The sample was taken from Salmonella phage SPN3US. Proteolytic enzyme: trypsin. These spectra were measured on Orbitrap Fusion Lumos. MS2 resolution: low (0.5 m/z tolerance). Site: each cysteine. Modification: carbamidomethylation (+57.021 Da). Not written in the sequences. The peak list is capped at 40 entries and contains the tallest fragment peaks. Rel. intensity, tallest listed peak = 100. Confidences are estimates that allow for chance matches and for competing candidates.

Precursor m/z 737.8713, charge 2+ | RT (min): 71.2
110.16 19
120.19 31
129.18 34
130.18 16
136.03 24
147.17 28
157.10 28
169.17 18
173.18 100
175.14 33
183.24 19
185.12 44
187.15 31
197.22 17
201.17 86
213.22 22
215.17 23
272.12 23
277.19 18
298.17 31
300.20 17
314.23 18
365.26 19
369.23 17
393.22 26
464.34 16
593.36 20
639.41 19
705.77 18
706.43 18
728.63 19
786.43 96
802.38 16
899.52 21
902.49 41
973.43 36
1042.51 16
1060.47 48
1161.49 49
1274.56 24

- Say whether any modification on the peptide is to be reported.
  No, none.

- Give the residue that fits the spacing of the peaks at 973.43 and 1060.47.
  With a residue mass of 87.03, serine (S) matches the gap of 87.04.

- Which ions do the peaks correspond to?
  175.14	y1
393.22	y3
639.41	y5
802.38	y6
973.43	y8
1060.47	y9
1161.49	y10
1274.56	y11
201.17	b2
314.23	b3
157.10	y1-H2O
1042.51	y9-H2O
183.24	b2-H2O
173.18	a2
728.63	precursor-H2O^2
120.19	imm(F)
136.03	imm(Y)

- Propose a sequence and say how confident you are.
  TVLTSGNYFVSMR
Certainty: very high

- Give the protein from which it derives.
  YomR (SPN3US_0168, G5DER1), residues 728 to 740.

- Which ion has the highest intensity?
  m/z 173.18 represents a2, namely the first 2 residues (TV), charge 1+, minus CO.

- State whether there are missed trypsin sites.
  Zero missed sites.